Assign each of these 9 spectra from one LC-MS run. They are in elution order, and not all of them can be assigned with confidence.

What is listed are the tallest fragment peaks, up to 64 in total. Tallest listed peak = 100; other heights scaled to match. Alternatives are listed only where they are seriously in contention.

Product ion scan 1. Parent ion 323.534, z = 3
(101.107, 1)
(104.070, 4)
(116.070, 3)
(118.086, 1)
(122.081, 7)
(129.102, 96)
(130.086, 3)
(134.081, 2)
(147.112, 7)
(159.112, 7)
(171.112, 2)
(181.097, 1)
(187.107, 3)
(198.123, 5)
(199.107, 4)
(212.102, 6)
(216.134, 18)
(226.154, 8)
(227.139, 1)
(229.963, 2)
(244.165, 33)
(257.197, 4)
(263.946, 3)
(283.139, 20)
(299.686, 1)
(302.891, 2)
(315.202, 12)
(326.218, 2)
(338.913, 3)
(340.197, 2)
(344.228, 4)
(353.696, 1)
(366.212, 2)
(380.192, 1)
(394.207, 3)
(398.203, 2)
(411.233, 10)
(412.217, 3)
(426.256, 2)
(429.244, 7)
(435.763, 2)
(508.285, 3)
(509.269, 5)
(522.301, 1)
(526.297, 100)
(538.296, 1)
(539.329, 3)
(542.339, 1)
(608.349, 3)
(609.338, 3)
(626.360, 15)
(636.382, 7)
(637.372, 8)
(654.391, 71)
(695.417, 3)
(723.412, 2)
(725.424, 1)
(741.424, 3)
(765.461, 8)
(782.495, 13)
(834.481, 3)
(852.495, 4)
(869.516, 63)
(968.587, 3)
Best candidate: VSKKPNAPK, probability 99%
Identified fragments:
147.112 → y1
244.165 → y2
429.244 → y4
526.297 → y5
869.516 → y8
187.107 → b2
315.202 → b3
654.391 → b6
725.424 → b7
129.102 → y1-H2O
130.086 → y1-NH3
226.154 → y2-H2O
227.139 → y2-NH3
411.233 → y4-H2O
412.217 → y4-NH3
509.269 → y5-NH3
765.461 → y7-NH3
852.495 → y8-NH3
426.256 → y8-H2O^2
636.382 → b6-H2O
159.112 → a2
968.587 → precursor
198.123 → int(SK-H2O)
212.102 → int(PN)
216.134 → int(SK)
257.197 → int(KK)
283.139 → int(PNA)
326.218 → int(SKK-H2O)
340.197 → int(KPN)
344.228 → int(SKK)
380.192 → int(PNAP)
101.107 → imm K

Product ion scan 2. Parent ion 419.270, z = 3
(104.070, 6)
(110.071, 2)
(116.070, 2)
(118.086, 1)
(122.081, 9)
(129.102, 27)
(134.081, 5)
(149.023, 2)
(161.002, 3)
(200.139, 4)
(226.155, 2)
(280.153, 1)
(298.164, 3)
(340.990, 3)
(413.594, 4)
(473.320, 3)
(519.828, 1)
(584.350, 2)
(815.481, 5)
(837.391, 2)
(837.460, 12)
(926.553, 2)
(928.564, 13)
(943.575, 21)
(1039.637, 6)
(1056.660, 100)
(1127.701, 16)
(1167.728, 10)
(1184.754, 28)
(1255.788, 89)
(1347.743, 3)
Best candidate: AKIKARDLRGK, probability 98%
Identified fragments:
473.320 → y4
815.481 → y7
943.575 → y8
1056.660 → y9
1184.754 → y10
200.139 → b2
129.102 → y1-H2O
926.553 → y8-NH3
1039.637 → y9-NH3
519.828 → y9-H2O^2
1167.728 → y10-NH3
413.594 → precursor-NH3^3
1255.788 → precursor

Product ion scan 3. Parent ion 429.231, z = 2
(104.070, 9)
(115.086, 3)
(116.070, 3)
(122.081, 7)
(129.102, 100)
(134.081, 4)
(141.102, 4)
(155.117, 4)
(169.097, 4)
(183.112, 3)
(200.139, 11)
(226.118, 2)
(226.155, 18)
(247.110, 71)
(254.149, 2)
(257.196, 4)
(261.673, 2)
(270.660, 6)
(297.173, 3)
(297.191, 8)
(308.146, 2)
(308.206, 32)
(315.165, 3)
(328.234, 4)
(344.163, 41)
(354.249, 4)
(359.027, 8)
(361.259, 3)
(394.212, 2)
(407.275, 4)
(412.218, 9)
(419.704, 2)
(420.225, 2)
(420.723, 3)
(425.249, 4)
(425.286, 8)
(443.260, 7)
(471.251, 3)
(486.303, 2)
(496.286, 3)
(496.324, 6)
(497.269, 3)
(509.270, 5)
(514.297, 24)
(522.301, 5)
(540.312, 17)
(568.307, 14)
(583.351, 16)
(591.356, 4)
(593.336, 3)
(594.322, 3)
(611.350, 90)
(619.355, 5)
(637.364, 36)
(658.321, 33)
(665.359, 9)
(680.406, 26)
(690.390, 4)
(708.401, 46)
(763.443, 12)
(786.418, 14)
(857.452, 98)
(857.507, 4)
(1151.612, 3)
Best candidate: AKKDAPPM, probability 98%
Identified fragments:
247.110 → y2
344.163 → y3
658.321 → y6
786.418 → y7
200.139 → b2
328.234 → b3
443.260 → b4
514.297 → b5
611.350 → b6
708.401 → b7
183.112 → b2-NH3
425.249 → b4-H2O
496.286 → b5-H2O
497.269 → b5-NH3
593.336 → b6-H2O
594.322 → b6-NH3
297.173 → b6-H2O^2
690.390 → b7-H2O
486.303 → a5
583.351 → a6
680.406 → a7
420.225 → precursor-H2O^2
857.452 → precursor
141.102 → int(AP-CO)
169.097 → int(AP)
257.196 → int(KK)
315.165 → int(KDA)
412.218 → int(KDAP)

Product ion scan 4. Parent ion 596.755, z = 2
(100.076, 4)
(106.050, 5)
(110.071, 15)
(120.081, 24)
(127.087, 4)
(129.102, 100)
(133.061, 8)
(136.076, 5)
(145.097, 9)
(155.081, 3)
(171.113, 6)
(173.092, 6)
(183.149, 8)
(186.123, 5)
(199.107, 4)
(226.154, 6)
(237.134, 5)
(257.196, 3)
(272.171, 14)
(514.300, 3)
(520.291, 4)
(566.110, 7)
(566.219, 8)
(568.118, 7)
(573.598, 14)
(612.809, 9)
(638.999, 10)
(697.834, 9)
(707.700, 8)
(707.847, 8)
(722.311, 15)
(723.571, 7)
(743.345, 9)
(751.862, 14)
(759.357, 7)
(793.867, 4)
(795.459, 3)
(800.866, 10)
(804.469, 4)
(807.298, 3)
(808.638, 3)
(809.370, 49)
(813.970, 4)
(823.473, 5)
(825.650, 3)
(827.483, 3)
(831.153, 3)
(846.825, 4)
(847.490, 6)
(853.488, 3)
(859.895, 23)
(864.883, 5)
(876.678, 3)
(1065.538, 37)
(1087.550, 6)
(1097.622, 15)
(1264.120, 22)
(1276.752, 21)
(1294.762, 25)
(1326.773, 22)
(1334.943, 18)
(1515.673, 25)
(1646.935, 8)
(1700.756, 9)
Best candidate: none found

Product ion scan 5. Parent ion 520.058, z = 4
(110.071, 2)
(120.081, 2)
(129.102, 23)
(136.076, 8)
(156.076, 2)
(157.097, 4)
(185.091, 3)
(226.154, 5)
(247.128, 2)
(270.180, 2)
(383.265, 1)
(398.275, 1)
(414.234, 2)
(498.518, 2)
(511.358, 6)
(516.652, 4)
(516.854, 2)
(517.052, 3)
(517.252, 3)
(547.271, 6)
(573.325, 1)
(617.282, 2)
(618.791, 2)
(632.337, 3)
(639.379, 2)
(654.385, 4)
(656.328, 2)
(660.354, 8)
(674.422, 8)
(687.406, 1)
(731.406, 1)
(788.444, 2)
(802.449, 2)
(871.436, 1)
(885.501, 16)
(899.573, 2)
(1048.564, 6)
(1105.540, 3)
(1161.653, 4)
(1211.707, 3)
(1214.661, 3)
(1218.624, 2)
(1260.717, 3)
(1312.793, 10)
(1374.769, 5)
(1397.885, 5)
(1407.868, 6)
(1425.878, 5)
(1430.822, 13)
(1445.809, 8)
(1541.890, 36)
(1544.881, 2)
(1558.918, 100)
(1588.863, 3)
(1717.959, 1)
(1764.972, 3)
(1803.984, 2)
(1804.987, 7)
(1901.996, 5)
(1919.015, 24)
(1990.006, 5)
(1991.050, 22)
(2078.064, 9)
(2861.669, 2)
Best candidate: none found

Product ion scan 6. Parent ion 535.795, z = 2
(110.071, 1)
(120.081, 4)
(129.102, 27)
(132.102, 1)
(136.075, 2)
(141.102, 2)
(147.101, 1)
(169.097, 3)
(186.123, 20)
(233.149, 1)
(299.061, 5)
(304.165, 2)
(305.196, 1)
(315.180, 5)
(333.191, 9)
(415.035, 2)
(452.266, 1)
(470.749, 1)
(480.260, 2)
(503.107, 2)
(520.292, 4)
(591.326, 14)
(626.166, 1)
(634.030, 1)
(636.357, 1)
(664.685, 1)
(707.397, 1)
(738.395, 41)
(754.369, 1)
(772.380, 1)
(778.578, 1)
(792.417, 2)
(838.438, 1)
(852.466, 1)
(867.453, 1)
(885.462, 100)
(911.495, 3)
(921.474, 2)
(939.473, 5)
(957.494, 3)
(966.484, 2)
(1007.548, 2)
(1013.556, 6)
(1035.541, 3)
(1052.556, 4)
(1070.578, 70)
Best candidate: GKFFARMTL, probability 99%
Identified fragments:
132.102 → y1
233.149 → y2
520.292 → y4
591.326 → y5
738.395 → y6
885.462 → y7
1013.556 → y8
186.123 → b2
333.191 → b3
480.260 → b4
707.397 → b6
838.438 → b7
867.453 → y7-H2O
169.097 → b2-NH3
315.180 → b3-H2O
921.474 → b8-H2O
305.196 → a3
452.266 → a4
1070.578 → precursor
120.081 → imm F

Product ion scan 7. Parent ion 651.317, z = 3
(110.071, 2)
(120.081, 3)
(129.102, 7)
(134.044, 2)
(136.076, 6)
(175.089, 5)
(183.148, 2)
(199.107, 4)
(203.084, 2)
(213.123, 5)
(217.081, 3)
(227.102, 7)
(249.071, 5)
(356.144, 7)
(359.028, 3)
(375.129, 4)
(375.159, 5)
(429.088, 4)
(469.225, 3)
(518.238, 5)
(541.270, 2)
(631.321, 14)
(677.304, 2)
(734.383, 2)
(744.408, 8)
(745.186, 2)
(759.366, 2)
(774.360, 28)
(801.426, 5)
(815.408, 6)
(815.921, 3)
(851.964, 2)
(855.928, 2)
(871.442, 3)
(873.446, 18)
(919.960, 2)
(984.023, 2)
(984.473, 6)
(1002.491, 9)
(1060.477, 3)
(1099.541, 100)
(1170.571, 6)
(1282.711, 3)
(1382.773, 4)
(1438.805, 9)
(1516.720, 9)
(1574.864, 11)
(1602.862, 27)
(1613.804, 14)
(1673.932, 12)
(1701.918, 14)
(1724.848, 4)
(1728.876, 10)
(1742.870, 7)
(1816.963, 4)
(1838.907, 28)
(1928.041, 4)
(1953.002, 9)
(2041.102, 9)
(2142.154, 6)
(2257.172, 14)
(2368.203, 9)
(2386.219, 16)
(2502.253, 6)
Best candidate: no confident match

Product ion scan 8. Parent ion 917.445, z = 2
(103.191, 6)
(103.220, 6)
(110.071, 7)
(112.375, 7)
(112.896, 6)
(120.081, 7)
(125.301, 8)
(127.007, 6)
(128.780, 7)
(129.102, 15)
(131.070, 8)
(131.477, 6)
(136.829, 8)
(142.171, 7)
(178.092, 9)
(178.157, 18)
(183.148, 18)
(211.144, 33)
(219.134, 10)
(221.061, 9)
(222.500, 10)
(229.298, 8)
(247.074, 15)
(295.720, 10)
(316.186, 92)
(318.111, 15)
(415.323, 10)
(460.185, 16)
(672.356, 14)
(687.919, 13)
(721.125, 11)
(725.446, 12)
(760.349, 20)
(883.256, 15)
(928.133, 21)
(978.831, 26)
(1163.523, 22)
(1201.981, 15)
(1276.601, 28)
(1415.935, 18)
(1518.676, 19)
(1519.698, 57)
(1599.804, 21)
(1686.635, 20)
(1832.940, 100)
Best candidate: DMAAAMKNVTELNEPLS, probability 90%
Identified fragments:
219.134 → y2
316.186 → y3
672.356 → y6
247.074 → b2
318.111 → b3
460.185 → b5
1518.676 → b14

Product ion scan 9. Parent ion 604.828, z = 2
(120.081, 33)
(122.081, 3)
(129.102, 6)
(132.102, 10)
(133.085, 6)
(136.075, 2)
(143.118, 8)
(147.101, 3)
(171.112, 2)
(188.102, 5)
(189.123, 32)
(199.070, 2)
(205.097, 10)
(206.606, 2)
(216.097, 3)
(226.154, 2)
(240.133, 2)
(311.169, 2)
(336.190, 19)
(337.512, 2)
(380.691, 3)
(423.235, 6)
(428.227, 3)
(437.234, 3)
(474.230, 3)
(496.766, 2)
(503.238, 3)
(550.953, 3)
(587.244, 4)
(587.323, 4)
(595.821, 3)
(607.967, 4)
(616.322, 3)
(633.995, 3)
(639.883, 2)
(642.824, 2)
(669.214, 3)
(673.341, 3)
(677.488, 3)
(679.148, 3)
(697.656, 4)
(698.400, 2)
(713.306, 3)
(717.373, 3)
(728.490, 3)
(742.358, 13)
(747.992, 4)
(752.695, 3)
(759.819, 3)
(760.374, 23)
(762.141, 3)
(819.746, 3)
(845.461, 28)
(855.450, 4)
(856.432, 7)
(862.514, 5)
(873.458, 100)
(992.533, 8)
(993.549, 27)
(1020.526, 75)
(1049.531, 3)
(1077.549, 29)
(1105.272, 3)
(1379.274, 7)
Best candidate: NTMRLGSIFGL, probability 99%
Identified fragments:
132.102 → y1
189.123 → y2
336.190 → y3
862.514 → y8
993.549 → y9
216.097 → b2
503.238 → b4
616.322 → b5
673.341 → b6
760.374 → b7
380.691 → b7^2
873.458 → b8
437.234 → b8^2
1020.526 → b9
1077.549 → b10
171.112 → y2-H2O
199.070 → b2-NH3
742.358 → b7-H2O
855.450 → b8-H2O
856.432 → b8-NH3
428.227 → b8-H2O^2
188.102 → a2
845.461 → a8
992.533 → a9
595.821 → precursor-H2O^2
205.097 → int(FG)
120.081 → imm F

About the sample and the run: In terms of species, the sample is from Bos taurus. Protease digestion: not performed.